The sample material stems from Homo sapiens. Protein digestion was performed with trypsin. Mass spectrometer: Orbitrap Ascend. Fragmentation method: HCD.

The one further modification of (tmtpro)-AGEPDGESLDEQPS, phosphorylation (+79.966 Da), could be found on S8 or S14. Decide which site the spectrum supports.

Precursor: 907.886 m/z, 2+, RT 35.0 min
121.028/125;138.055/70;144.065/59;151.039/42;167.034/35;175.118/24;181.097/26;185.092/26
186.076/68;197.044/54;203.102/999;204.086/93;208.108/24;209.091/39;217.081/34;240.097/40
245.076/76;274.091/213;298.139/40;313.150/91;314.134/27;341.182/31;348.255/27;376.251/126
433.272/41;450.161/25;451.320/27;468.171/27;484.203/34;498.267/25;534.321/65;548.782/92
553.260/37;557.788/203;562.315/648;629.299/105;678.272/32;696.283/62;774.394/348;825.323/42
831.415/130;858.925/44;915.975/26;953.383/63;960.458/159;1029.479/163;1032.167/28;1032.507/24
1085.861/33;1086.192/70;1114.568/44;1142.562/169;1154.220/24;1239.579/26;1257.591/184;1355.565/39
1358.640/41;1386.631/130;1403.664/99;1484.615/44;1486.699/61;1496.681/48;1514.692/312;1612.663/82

y2 at 203.102, b11 at 1484.615 and b12 at 1612.663 can be matched with the modification on S8, but not with it on S14. Site = S8; peptide = (tmtpro)-AGEPDGES(ph)LDEQPS.

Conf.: very high
What each peak is: 203.102 [y2] | 376.251 [b1] | 433.272 [b2] | 562.315 [b3] | 774.394 [b5] | 831.415 [b6] | 960.458 [b7] | 1355.565 [b10] | 1484.615 [b11] | 1612.663 [b12] | 185.092 [y2-H2O] | 313.150 [y3-H2O] | 314.134 [y3-NH3] | 1029.479 [b8-H3PO4] | 1142.562 [b9-H3PO4] | 1257.591 [b10-H3PO4] | 1386.631 [b11-H3PO4] | 1514.692 [b12-H3PO4] | 348.255 [a1] | 534.321 [a3] | 217.081 [DE-CO internal] | 245.076 [DE internal]